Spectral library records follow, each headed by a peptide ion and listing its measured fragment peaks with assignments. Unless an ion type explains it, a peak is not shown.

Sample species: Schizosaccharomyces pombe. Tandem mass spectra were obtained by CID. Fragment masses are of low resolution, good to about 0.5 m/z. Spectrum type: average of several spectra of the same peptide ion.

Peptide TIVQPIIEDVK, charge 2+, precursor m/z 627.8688
* 187.20 -> 8 (a2)
* 215.10 -> 9 (b2)
* 228.10 -> 7 (y2-H2O)
* 246.20 -> 2 (y2)
* 314.20 -> 6 (b3)
* 442.20 -> 8 (b4)
* 471.30 -> 2 (y8++)
* 490.30 -> 5 (y4)
* 520.80 -> 25 (y9++)
* 603.30 -> 3 (y5)
* 716.40 -> 2 (y6)
* 765.50 -> 3 (b7)
* 813.50 -> 100 (y7)
* 814.40 -> 6 (y7 isotope)
* 924.50 -> 8 (y8-NH3)
* 941.50 -> 24 (y8)
* 942.40 -> 2 (y8 isotope)
* 1009.50 -> 4 (b9)
* 1040.50 -> 47 (y9)
* 1041.50 -> 4 (y9 isotope)
Reliability: confident, 99%

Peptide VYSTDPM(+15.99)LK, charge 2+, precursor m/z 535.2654
* 235.20 -> 9 (a2)
* 242.20 -> 9 (y2-H2O)
* 260.20 -> 14 (y2)
* 263.10 -> 12 (b2)
* 389.30 -> 15 (y3-H2O)
* 504.50 -> 9 (y4)
* 526.10 -> 100 (precursor-H2O++)
* 566.30 -> 4 (b5)
* 619.50 -> 4 (y5)
* 720.40 -> 5 (y6)
* 789.30 -> 3 (y7-H2O)
* 807.30 -> 59 (y7)
Reliability: confident, 99%